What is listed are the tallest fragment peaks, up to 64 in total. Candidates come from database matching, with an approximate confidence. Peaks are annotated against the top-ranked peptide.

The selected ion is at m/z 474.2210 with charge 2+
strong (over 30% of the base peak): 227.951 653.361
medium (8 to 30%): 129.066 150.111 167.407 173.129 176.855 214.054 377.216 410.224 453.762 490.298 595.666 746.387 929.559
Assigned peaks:
| m/z | ion |
|---|---|
| 377.216 | y3 +TTR |
| 490.298 | y4 +L |
| 653.361 | y5 +Y |
Best hit: M[+15.9949]M[+15.9949]YLTTR (prob. 99%)
PTMs: oxidation on M1 and oxidation on M2
Formula: C39H66N10O13S2
Matched intensity: 19%
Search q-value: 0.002
Precursor neutral mass: 946.427 Da
Order not fixed by the main ion series: T5-R7

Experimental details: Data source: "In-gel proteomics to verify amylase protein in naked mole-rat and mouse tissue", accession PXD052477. Organisms in this study: Mus musculus and Heterocephalus glaber. The sample: extract: in-gel tryptic digest. Protease: trypsin. Instrument: Orbitrap Exploris 480, HCD.